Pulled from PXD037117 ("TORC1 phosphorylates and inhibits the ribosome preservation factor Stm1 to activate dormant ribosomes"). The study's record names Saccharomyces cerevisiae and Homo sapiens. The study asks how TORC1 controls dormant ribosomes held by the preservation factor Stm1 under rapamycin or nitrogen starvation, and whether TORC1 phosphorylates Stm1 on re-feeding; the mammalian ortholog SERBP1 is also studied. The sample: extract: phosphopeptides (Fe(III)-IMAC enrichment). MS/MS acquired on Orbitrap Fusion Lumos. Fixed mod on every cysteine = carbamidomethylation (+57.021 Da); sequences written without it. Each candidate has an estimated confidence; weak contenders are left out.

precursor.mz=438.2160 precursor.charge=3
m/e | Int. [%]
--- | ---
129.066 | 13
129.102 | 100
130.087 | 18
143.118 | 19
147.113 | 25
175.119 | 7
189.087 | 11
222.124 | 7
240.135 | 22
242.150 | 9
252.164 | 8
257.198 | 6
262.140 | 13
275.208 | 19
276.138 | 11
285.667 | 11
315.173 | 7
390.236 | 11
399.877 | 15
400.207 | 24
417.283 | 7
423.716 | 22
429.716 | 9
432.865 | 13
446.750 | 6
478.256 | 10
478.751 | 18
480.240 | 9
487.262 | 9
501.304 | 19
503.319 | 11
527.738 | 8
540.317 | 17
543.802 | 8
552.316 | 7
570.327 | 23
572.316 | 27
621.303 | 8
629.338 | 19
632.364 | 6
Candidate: AGLQM(ox)KS(ph)PEKK
Estimated probability: 99%
PTMs: oxidation on M5 and phosphorylation on S7
Molecular formula: C52H94N15O20PS
Monoisotopic mass: 1311.6258 Da
Explained intensity: 50%
Peak annotations: [(147.113, "y1"), (275.208, "y2"), (501.304, "y4"), (621.303, "y10++"), (129.066, "b2"), (242.150, "b3"), (129.102, "y1-H2O"), (130.087, "y1-NH3"), (257.198, "y2-H2O"), (570.327, "y5-H3PO4"), (285.667, "y5-H3PO4++"), (487.262, "y8-H3PO4++"), (527.738, "y8-NH3++"), (543.802, "y9-H3PO4++"), (572.316, "y10-H3PO4++")]